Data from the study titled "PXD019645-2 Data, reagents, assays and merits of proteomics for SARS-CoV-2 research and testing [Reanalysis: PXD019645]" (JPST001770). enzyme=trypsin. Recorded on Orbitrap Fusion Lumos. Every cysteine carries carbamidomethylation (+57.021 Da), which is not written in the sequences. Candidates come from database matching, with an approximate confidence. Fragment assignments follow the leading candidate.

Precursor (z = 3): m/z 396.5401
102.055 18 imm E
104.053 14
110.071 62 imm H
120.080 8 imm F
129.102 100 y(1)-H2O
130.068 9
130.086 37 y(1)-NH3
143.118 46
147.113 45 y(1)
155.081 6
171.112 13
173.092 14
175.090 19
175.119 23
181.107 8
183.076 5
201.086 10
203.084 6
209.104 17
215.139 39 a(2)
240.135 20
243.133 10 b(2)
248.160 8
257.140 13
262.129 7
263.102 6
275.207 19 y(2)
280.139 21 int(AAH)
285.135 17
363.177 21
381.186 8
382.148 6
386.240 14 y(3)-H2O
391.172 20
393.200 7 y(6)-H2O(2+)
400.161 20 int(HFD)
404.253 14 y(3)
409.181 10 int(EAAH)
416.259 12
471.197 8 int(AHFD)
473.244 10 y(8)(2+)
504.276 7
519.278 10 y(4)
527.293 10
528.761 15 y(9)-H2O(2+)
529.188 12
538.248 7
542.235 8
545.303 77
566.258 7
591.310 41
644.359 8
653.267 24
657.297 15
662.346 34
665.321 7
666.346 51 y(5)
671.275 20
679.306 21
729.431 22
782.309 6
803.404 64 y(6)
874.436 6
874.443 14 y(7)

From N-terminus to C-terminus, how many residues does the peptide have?
10 residues long.

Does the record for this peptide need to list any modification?
Negative.

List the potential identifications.
* LEAAHFDEKK (99%)

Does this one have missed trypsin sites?
Missed sites: 1, after K9.